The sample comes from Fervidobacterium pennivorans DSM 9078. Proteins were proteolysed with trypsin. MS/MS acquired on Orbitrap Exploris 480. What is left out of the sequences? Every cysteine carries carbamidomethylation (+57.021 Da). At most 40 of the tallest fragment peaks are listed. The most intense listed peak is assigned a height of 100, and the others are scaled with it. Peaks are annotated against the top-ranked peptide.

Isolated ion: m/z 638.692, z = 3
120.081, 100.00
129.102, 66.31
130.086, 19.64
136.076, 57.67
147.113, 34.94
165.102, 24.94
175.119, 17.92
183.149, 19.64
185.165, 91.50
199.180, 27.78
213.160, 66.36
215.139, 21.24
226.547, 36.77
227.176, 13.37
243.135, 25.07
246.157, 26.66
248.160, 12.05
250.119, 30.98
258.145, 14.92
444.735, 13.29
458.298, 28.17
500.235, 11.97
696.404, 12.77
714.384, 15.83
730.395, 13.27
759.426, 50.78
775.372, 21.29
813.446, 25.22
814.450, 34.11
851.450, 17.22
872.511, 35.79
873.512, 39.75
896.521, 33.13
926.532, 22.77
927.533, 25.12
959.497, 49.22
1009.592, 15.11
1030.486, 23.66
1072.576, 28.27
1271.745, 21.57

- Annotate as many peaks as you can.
  147.113 = y1 +K, 248.160 = y2 +T, 458.298 = y4 +PL, 696.404 = y6 +HT, 896.521 = y8 +SI, 730.395 = y13^2, 851.450 = y15^2 +IE, 213.160 = b2 +VL, 129.102 = y1-H2O, 130.086 = y1-NH3, 185.165 = a2, 136.076 = imm. Y

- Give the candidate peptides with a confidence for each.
  1. VLIETADYISIHTPLTK: near certain, 99%

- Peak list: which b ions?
  b2.